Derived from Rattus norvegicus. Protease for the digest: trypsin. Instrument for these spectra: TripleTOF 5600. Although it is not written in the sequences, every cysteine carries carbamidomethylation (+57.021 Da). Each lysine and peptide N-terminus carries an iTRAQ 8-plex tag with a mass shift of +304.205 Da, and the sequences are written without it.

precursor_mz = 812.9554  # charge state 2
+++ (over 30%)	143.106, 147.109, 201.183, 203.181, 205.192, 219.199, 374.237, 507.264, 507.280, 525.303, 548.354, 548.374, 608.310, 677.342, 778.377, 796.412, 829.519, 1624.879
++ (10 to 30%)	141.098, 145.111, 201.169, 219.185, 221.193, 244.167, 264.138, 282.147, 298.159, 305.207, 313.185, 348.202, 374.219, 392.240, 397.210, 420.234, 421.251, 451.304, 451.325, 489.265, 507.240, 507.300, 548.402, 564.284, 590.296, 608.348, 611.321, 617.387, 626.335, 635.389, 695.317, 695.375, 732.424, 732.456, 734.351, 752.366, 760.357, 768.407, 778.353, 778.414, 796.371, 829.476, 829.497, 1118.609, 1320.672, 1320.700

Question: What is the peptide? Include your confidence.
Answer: SDTSTPPSPK
Probability correct: 99%
Other candidates: none

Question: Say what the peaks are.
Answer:
451.325 y1
548.374 y2
732.456 y4
829.519 y5
392.240 b1
507.264 b2
608.310 b3
796.412 b5
617.387 y3-H2O
489.265 b2-H2O
677.342 b4-H2O
778.377 b5-H2O
768.407 a5
282.147 internal PPS

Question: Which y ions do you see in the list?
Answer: y1, y2, y4 and y5.

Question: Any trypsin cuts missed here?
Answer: None.

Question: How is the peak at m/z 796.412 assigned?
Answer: m/z 796.412 corresponds to b5, i.e. the first 5 residues (SDTST), charge 1+.